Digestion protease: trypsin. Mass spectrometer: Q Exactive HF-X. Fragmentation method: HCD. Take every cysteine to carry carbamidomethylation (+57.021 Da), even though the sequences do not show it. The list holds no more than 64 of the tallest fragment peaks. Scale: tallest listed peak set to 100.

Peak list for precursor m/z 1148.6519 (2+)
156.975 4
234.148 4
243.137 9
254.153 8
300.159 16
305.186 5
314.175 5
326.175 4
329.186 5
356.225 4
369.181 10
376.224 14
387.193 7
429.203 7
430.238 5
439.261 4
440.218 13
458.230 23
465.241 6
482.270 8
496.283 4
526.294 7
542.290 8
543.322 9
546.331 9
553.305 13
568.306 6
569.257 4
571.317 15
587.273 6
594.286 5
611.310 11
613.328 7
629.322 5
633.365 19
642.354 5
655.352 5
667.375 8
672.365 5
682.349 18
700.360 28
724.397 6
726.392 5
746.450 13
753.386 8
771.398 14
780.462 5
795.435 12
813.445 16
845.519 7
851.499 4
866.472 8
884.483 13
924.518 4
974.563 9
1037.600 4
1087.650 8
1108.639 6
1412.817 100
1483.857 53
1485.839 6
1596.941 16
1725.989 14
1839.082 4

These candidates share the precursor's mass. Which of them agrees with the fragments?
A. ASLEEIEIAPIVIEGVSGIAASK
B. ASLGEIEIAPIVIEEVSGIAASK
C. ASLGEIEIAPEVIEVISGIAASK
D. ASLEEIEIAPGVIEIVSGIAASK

ASLGEIEIAPEVIEVISGIAASK, option C. Matched b and y ions per candidate: 5 for A, 16 for B, 20 for C and 8 for D.

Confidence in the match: 99%
Fragment ions: 234.15 -> y2, 305.19 -> y3, 376.22 -> y4, 546.33 -> y6, 633.37 -> y7, 746.45 -> y8, 845.52 -> y9, 974.56 -> y10, 1087.65 -> y11, 1412.82 -> y14, 1483.86 -> y15, 1596.94 -> y16, 1725.99 -> y17, 1839.08 -> y18, 329.19 -> b4, 458.23 -> b5, 571.32 -> b6, 700.36 -> b7, 813.45 -> b8, 884.48 -> b9, 254.15 -> b3-H2O, 440.22 -> b5-H2O, 553.31 -> b6-H2O, 682.35 -> b7-H2O, 795.44 -> b8-H2O, 866.47 -> b9-H2O, 430.24 -> a5, 543.32 -> a6, 672.37 -> a7, 243.14 -> internal EI, 300.16 -> internal LGE, 314.18 -> internal EIA, 326.18 -> internal PEV, 356.23 -> internal IEI, 387.19 -> internal SLGE, 429.20 -> internal GEIE, 439.26 -> internal PEVI, 568.31 -> internal PEVIE, 667.38 -> internal PEVIEV